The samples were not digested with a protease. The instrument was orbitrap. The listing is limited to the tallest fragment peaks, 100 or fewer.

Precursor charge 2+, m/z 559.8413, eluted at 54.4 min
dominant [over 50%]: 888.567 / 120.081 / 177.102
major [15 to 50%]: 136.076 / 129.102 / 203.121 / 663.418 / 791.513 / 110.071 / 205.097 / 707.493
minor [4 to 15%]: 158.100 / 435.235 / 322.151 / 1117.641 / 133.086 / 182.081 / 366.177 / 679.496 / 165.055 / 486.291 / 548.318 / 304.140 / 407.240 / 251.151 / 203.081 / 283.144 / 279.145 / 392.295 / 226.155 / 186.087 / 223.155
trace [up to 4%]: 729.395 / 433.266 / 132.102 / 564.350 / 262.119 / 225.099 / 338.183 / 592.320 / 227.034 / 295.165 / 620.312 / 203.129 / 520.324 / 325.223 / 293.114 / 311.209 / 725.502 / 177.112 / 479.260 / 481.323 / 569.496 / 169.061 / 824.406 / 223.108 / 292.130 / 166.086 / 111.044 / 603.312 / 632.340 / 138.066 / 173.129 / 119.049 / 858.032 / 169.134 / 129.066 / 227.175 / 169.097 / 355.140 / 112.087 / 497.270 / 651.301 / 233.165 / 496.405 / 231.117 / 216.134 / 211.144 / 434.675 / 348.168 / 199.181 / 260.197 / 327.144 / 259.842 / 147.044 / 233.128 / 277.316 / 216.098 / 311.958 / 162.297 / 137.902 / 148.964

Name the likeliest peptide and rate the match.
MVPKVRLLY
Reliability: 99%

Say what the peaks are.
y7 888.567, imm(Y) 136.076, a2 203.121, y5 663.418, y6 791.513, int(PKVRLL) 707.493, y1 182.081, y4 564.350, y2 295.165, int(VPK) 325.223, int(PKVR) 481.323, imm(R-NH3) 112.087, b2 231.117